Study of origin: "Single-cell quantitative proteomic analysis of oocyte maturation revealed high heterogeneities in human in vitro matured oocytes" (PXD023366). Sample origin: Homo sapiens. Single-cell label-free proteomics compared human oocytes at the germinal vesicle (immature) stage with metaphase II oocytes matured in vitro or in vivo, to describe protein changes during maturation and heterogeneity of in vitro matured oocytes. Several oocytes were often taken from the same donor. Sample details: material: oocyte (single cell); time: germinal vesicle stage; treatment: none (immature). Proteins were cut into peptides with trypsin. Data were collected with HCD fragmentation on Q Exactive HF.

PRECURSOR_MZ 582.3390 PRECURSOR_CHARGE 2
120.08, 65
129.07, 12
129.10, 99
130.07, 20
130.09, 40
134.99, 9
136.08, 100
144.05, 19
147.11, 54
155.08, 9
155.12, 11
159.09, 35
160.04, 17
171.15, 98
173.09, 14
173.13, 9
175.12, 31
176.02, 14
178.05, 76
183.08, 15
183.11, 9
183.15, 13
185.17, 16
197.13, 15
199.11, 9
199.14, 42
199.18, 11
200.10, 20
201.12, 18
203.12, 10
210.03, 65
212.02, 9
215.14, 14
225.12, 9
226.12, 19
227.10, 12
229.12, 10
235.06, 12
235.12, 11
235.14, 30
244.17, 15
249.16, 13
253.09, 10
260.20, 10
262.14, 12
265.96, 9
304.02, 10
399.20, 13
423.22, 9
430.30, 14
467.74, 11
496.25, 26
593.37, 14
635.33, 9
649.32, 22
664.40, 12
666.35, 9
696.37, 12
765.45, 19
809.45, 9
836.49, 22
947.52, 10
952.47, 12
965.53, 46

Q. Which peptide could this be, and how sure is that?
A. VVEATAYGLIK - very high, 99%

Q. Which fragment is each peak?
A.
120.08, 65 unassigned
129.07, 12 unassigned
129.10, 99 y1-18
130.07, 20 unassigned
130.09, 40 y1-17
134.99, 9 unassigned
136.08, 100 immonium Y
144.05, 19 unassigned
147.11, 54 y1
155.08, 9 unassigned
155.12, 11 unassigned
159.09, 35 unassigned
160.04, 17 unassigned
171.15, 98 a2
173.09, 14 unassigned
173.13, 9 unassigned
175.12, 31 unassigned
176.02, 14 unassigned
178.05, 76 unassigned
183.08, 15 unassigned
183.11, 9 unassigned
183.15, 13 unassigned
185.17, 16 unassigned
197.13, 15 unassigned
199.11, 9 unassigned
199.14, 42 b2
199.18, 11 unassigned
200.10, 20 unassigned
201.12, 18 unassigned
203.12, 10 unassigned
210.03, 65 unassigned
212.02, 9 unassigned
215.14, 14 unassigned
225.12, 9 unassigned
226.12, 19 unassigned
227.10, 12 unassigned
229.12, 10 unassigned
235.06, 12 unassigned
235.12, 11 unassigned
235.14, 30 unassigned
244.17, 15 unassigned
249.16, 13 unassigned
253.09, 10 unassigned
260.20, 10 y2
262.14, 12 unassigned
265.96, 9 unassigned
304.02, 10 unassigned
399.20, 13 unassigned
423.22, 9 unassigned
430.30, 14 y4
467.74, 11 unassigned
496.25, 26 unassigned
593.37, 14 y5
635.33, 9 unassigned
649.32, 22 unassigned
664.40, 12 y6
666.35, 9 unassigned
696.37, 12 unassigned
765.45, 19 y7
809.45, 9 unassigned
836.49, 22 y8
947.52, 10 y9-18
952.47, 12 unassigned
965.53, 46 y9

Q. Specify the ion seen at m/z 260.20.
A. m/z 260.20 is assigned as y2, that is, the last 2 residues (IK), charge 1+.

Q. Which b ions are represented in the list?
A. b2.